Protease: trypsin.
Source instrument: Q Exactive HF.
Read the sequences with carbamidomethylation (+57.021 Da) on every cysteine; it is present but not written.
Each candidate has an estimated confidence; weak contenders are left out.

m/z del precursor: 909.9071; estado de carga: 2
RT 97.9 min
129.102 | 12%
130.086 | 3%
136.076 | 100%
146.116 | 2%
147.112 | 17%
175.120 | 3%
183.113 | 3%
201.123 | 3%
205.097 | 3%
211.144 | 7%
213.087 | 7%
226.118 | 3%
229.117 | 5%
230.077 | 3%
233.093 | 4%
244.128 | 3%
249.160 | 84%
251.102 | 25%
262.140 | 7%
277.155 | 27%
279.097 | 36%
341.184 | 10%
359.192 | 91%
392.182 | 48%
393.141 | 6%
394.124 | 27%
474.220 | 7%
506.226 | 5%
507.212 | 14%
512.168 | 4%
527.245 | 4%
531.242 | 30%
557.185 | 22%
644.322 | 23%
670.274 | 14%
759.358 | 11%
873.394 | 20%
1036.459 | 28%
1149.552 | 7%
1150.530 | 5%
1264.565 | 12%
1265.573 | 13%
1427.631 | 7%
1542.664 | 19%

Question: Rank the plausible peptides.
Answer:
- IYDYDIYNDIGDPDK (0.99)

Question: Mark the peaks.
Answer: 129.102 -> y1-H2O, 130.086 -> y1-NH3, 136.076 -> immonium Y, 147.112 -> y1, 201.123 -> int. DI-CO, 213.087 -> int. DP, 229.117 -> int. DI, 230.077 -> int. ND, 244.128 -> y2-H2O, 249.160 -> a2, 251.102 -> int. YD-CO, 262.140 -> y2, 277.155 -> b2, 279.097 -> int. YD, 341.184 -> y3-H2O, 359.192 -> y3, 392.182 -> b3, 393.141 -> int. YND, 394.124 -> int. DYD, 474.220 -> y4, 506.226 -> int. DIYN, 507.212 -> int. DYDI, 531.242 -> y5, 557.185 -> int. YDYD, 644.322 -> y6, 670.274 -> b5, 759.358 -> y7, 873.394 -> y8, 1036.459 -> y9, 1149.552 -> y10, 1264.565 -> y11, 1265.573 -> y11 isotope, 1427.631 -> y12, 1542.664 -> y13

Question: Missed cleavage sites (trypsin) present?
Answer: The peptide contains none.

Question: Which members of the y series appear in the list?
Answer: y1, y2, y3, y4, y5, y6, y7, y8, y9, y10, y11, y12 and y13.